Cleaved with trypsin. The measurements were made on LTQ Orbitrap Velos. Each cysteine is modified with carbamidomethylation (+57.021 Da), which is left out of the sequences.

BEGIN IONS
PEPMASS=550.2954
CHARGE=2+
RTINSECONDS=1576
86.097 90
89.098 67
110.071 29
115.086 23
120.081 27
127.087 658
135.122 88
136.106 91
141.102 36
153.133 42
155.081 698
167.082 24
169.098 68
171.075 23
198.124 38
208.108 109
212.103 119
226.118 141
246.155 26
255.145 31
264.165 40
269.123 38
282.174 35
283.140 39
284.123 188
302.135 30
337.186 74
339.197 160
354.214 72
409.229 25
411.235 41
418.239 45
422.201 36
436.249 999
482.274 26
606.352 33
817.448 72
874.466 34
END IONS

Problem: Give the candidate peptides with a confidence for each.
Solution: GPAGPNGIPGEK[Label:13C(6)], probability 0.99

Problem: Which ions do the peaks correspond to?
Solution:
436.25  y4
155.08  b2
127.09  a2
284.12  internal PGE
339.20  y3
226.12  b3
212.10  internal PN
208.11  b3-H2O
136.11  y1-NH3
86.10  immonium L/I
135.12  y1-H2O
817.45  y8
169.10  internal PA
418.24  y4-H2O
153.13  y1
264.17  y2-H2O
283.14  b4
269.12  internal GPN
198.12  a3
141.10  internal PA-CO
282.17  y2
874.47  y9
606.35  y6
255.15  a4
409.23  y8++

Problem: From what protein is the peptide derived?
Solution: Collagen alpha-1(III) chain (COL3A1, P02461), residues 492 to 503.

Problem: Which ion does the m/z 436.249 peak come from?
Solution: The peak at m/z 436.249 is assigned to y4, which represents the last 4 residues (PGEK), charge 1+.